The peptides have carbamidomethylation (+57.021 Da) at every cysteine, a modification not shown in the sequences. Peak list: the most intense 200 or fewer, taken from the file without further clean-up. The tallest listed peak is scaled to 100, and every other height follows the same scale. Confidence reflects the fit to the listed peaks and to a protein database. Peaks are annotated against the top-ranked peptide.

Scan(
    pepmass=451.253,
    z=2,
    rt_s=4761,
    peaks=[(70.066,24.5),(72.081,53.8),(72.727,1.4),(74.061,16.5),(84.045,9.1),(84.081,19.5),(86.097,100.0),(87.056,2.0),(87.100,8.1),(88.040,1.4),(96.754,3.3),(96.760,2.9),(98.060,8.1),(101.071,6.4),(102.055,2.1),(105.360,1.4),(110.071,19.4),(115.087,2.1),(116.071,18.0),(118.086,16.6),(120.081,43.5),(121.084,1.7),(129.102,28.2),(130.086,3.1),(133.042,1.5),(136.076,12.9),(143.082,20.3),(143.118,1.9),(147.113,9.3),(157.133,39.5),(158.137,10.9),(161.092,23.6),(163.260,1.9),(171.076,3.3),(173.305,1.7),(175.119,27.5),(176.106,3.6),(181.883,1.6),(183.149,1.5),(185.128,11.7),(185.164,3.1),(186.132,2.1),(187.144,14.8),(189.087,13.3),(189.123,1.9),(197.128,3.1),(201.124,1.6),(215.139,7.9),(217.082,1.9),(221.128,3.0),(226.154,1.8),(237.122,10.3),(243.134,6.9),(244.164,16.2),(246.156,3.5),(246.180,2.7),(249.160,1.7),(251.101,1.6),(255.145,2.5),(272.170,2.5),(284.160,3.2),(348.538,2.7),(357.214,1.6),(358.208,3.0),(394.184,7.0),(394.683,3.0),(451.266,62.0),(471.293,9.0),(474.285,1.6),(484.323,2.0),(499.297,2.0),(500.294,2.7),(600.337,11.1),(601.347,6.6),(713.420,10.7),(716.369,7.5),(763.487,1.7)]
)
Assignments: y1 (147.113) | y2 (244.164) | y3 (358.208) | y4 (471.293) | y5 (600.337) | y6 (713.420) | y6++ (357.214) | b2 (189.087) | y1-H2O (129.102) | y1-NH3 (130.086) | y2-H2O (226.154) | b2-H2O (171.076) | b3-H2O (284.160) | a2 (161.092) | imm P (70.066) | imm T (74.061) | imm E-H2O (84.045) | imm K-NH3 (84.081) | imm L/I (86.097) | imm N (87.056) | imm E (102.055) | imm L/I isotope (87.100)
Candidate: STLEINPK (confidence 99%)
Elemental formula: C39H68N10O14
Theoretical neutral mass: 900.4916 Da
Intensity explained: 40%
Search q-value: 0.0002
Source protein: Heat shock protein 75 kDa, mitochondrial (TRIADDRAFT_25786, B3RX84)
Residues the ladder does not order: S1-T2

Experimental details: Origin (species): Trichoplax sp. H2. Experimental condition: material: whole animals. Peptides were generated by digestion with trypsin. Instrument and fragmentation method: Q Exactive, HCD.